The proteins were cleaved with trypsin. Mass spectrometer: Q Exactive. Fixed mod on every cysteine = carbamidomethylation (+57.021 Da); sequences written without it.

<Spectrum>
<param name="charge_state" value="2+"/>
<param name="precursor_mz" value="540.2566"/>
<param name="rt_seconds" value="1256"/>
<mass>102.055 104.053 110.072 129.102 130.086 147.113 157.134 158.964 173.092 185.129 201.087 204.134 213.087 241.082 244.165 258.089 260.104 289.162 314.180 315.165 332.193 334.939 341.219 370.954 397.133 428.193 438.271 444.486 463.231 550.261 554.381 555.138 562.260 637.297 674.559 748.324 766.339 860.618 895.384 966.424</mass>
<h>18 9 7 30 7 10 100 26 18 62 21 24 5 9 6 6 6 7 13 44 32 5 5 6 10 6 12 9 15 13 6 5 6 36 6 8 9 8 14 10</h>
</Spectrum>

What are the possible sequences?
LAEESSMQGK, near certain, 99%

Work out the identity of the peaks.
102.06,Imm-E
104.05,Imm-M
129.10,y1-H2O+
130.09,y1-NH3+
147.11,y1+
157.13,a2+
173.09,int AE-CO
185.13,b2+
201.09,int AE
204.13,y2+
260.10,int MQ
314.18,y3-H2O+
315.17,y3-NH3+
332.19,y3+
463.23,y4+
550.26,y5+
637.30,y6+
748.32,b7+
766.34,y7+
895.38,y8+
966.42,y9+

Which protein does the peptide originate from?
Methyl-accepting chemotaxis protein signaling domain protein (TPHV1_140011, A0A0B7GRK5, Treponema phagedenis), residues 469 to 478 (not unique: other genes encoding it, 4).

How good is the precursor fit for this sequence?
The calculated m/z is 540.2555, so the error is +2.0 ppm.

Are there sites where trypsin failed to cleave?
Zero.